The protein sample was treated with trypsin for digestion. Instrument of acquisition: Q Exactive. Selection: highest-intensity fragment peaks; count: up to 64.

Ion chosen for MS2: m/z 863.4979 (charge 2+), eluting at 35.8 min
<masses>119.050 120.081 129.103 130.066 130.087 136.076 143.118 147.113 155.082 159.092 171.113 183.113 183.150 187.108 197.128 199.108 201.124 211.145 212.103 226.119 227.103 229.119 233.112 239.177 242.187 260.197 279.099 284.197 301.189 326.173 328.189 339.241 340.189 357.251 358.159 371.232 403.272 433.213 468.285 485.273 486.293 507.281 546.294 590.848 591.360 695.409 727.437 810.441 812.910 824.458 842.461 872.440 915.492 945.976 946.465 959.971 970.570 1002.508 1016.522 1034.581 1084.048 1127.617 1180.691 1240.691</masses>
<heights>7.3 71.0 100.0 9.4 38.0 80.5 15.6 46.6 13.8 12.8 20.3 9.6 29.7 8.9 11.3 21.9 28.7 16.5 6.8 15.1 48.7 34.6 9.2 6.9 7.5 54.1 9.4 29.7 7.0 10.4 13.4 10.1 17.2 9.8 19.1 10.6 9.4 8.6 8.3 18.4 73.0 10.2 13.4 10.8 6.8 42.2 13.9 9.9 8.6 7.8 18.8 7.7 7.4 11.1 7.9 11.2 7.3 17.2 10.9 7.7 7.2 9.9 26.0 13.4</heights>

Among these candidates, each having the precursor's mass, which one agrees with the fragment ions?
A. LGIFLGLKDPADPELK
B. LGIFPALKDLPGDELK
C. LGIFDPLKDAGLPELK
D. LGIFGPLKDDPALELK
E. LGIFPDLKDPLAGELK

Candidate C: LGIFDPLKDAGLPELK. Number of matched b and y ions: 6 for A, 5 for B, 13 for C, 4 for D and 7 for E.

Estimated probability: 0.99
Peak assignments: 129.103 y1-H2O | 486.293 y4 | 120.081 Imm-F | 260.197 y2 | 147.113 y1 | 130.087 y1-NH3 | 284.197 b3 | 1180.691 y11 | 171.113 b2 | 842.461 y8 | 340.189 internal LPE | 143.118 a2 | 727.437 y7 | 546.294 b5 | 1240.691 b12 | 590.848 y11^2 | 371.232 y3-H2O | 326.173 internal DPL | 339.241 internal PLK | 1127.617 b11 | 468.285 y4-H2O | 824.458 y8-H2O | 242.187 y2-H2O | 970.570 y9